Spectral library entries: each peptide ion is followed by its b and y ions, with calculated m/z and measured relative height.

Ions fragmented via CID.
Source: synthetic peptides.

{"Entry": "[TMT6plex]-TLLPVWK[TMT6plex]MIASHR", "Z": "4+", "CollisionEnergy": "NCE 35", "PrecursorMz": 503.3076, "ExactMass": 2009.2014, "mzs": [175.119,235.627,292.169,312.178,357.689,399.210,419.908,444.302,452.931,470.247,485.281,536.318,557.386,583.331,612.704,629.358,648.926,678.892,714.372,727.419,753.507,770.988], "intensities": [0.02,0.02,0.02,0.08,0.08,0.14,0.19,0.10,0.01,1.00,0.54,0.33,0.64,0.20,0.02,0.69,0.67,0.12,0.88,0.19,0.21,0.04], "ann": ["y1","y4(2+)","y5(2+)","y2","y6(2+)","y3","y8(3+)","b2","y9(3+)","y4","y10(3+)","y7(2+)","b3","y5","b12(3+)","y8(2+)","b7(2+)","y9(2+)","y6","y10(2+)","b5","b9(2+)"]}

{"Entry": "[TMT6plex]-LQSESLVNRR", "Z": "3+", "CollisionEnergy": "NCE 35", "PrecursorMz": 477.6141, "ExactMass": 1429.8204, "mzs": [175.119,272.669,329.211,343.254,372.727,437.249,445.263,471.313,544.331,558.345,628.862,657.415,687.387,744.448,774.419,887.504,986.572], "intensities": [0.14,0.04,0.06,0.08,1.00,0.02,0.10,0.24,0.13,0.15,0.43,0.02,0.52,0.02,0.18,0.10,0.01], "ann": ["y1","y4(2+)","y5(2+)","b1","y6(2+)","y7(2+)","y3","b2","y4","b3","b9(2+)","y5","b4","y6","b5","b6","b7"]}

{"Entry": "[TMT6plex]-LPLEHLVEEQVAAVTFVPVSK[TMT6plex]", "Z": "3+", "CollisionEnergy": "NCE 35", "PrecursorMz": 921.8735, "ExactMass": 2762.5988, "mzs": [343.254,376.276,463.308,516.326,562.376,580.847,645.369,659.429,682.434,709.398,758.497,794.451,819.493,829.969,866.988,879.504,905.566,932.577,1003.562,1006.613,1031.645,1053.096,1101.622,1105.682,1151.156,1160.688,1176.719,1194.672,1247.756,1289.730], "intensities": [0.01,0.03,0.03,0.01,0.01,0.01,0.03,1.00,0.01,0.13,0.61,0.26,0.01,0.34,0.02,0.45,0.23,0.01,0.08,0.30,0.03,0.81,0.01,0.08,0.06,0.02,0.04,0.08,0.04,0.01], "ann": ["b1","y1","y2","b7(2+)","y3","b8(2+)","b9(2+)","y4","b4","b10(2+)","y5","b12(2+)","b5","b13(2+)","y14(2+)","b14(2+)","y6","b6","b16(2+)","y7","b7","b17(2+)","b18(2+)","y8","b19(2+)","b8","y9","b20(2+)","y10","b9"]}

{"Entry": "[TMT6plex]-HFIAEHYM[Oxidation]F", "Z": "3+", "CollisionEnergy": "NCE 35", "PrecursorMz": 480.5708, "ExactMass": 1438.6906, "mzs": [166.086,257.652,313.122,314.194,349.713,367.229,407.165,414.234,463.707,482.764,514.298,537.242,564.295,613.244,627.382,637.813,698.419,742.286,813.324,827.461,926.408], "intensities": [0.08,0.12,0.09,0.28,0.07,0.33,0.04,0.04,0.04,0.01,0.38,0.05,0.30,0.03,0.05,1.00,0.03,0.05,0.45,0.08,0.04], "ann": ["y1","b2(2+)","y2","b3(2+)","b4(2+)","b1","y6(2+)","b5(2+)","y7(2+)","b6(2+)","b2","y8(2+)","b7(2+)","y4","b3","b8(2+)","b4","y5","y6","b5","y7"]}

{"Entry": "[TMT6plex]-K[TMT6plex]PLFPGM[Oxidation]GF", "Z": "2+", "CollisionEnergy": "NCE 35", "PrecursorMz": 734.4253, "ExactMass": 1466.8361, "mzs": [370.143,427.165,472.820,521.347,524.217,549.857,587.428,623.375,651.886,671.286,684.481,797.565,881.423,944.633,1098.708], "intensities": [0.02,0.01,0.43,0.03,0.54,0.17,0.57,0.29,0.20,0.11,0.02,0.17,0.22,1.00,0.02], "ann": ["y3","y4","b4(2+)","b5(2+)","y5","b6(2+)","b1","b7(2+)","b8(2+)","y6","b2","b3","y8","b4","b6"]}

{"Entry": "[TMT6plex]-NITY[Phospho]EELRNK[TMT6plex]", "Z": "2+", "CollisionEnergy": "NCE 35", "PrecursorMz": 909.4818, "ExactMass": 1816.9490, "mzs": [344.213,376.276,457.297,490.319,558.345,646.420,664.826,681.337,721.848,737.879,759.504,801.375,888.546,930.417,1017.589,1059.460,1172.544,1260.619,1328.645,1361.666,1442.688,1474.750], "intensities": [0.35,0.60,0.33,0.50,0.15,0.34,0.05,0.13,0.10,0.10,1.00,0.13,0.69,0.28,0.23,0.69,0.15,0.10,0.46,0.26,0.28,0.14], "ann": ["b1","y1","b2","y2","b3","y3","b8(2+)","y8(2+)","b9(2+)","y9(2+)","y4","b4","y5","b5","y6","b6","b7","y7","b8","y8","b9","y9"]}

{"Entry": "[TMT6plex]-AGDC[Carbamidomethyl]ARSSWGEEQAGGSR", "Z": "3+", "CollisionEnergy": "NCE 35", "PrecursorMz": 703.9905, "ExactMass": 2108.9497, "mzs": [301.207,319.172,358.229,376.194,417.191,430.716,447.231,473.256,474.232,517.748,538.741,575.290,610.788,625.773,633.286,639.298,739.343,768.341,819.358,832.370,833.375,860.425,867.889,876.871,890.396,896.400,905.382,924.910,968.426,1076.476,1163.508,1250.540], "intensities": [0.02,0.02,0.02,0.06,0.02,0.08,0.06,0.43,0.12,0.04,0.05,0.16,0.04,0.02,0.08,0.10,0.03,0.25,1.00,0.22,0.09,0.02,0.14,0.02,0.20,0.10,0.11,0.10,0.21,0.07,0.05,0.15], "ann": ["b1","y3","b2","y4","y8(2+)","b6(2+)","y5","b3","b7(2+)","b8(2+)","y10(2+)","y6","b9(2+)","y12(2+)","b4","b10(2+)","y14(2+)","b12(2+)","y15(2+)","b13(2+)","y8","b6","b14(2+)","y16(2+)","y9","b15(2+)","y17(2+)","b16(2+)","b17(2+)","y10","y11","y12"]}

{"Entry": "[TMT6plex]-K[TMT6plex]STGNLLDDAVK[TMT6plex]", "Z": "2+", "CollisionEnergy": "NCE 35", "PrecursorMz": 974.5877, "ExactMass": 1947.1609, "mzs": [376.276,475.344,501.805,530.332,546.381,586.874,587.428,644.387,661.408,674.460,701.901,737.419,775.508,776.435,786.953,832.529,889.519,946.572,1002.603,1059.656,1116.646,1172.740,1173.668,1274.715,1287.767,1361.747,1402.794,1473.831,1572.900], "intensities": [0.34,0.09,0.01,0.02,0.87,0.03,0.19,0.12,0.63,0.06,0.23,0.14,0.04,0.12,0.10,0.03,0.09,0.10,0.04,0.08,0.04,0.13,0.11,0.06,0.80,0.20,1.00,0.13,0.28], "ann": ["y1","y2","y7(2+)","b6(2+)","y3","b7(2+)","b1","b8(2+)","y4","b2","b9(2+)","b10(2+)","b3","y5","b11(2+)","b4","y6","b5","y7","b6","y8","b7","y9","y10","b8","y11","b9","b10","b11"]}

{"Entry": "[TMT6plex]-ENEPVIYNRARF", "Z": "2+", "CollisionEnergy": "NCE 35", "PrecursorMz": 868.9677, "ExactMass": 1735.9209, "mzs": [359.213,393.224,473.256,568.322,602.298,632.844,663.369,672.859,689.865,699.351,708.378,786.428,798.419,826.432,911.504,939.516,1074.567,1135.637,1188.610,1344.711,1378.723,1415.748], "intensities": [0.06,0.02,0.07,0.09,0.29,0.02,0.01,0.04,0.28,0.02,0.06,1.00,0.07,0.03,0.07,0.01,0.03,0.16,0.02,0.03,0.02,0.02], "ann": ["b1","y3","b2","y9(2+)","b3","y10(2+)","y5","b9(2+)","y11(2+)","b4","b10(2+)","b11(2+)","b5","y6","b6","y7","b7","y9","b8","b9","y11","b10"]}

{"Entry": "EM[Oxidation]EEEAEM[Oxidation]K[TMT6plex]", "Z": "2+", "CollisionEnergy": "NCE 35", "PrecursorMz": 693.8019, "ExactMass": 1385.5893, "mzs": [277.085,376.276,406.128,491.242,523.311,535.170,555.763,629.281,652.354,664.213,723.391,735.250,852.433,864.293,981.476,1011.328,1110.519], "intensities": [0.05,0.66,0.03,0.06,0.92,0.05,0.13,0.05,1.00,0.10,0.81,0.08,0.39,0.10,0.11,0.09,0.09], "ann": ["b2","y1","b3","y6(2+)","y2","b4","y7(2+)","y8(2+)","y3","b5","y4","b6","y5","b7","y6","b8","y7"]}

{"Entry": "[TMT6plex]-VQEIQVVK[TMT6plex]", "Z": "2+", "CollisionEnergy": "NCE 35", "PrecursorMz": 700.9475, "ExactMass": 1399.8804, "mzs": [329.239,376.276,457.297,475.344,574.413,586.340,702.471,815.555,827.482,926.551,944.598,1025.619,1072.656], "intensities": [0.35,0.66,0.28,0.58,0.34,1.00,0.07,0.51,0.54,0.61,0.28,0.53,0.60], "ann": ["b1","y1","b2","y2","y3","b3","y4","y5","b5","b6","y6","b7","y7"]}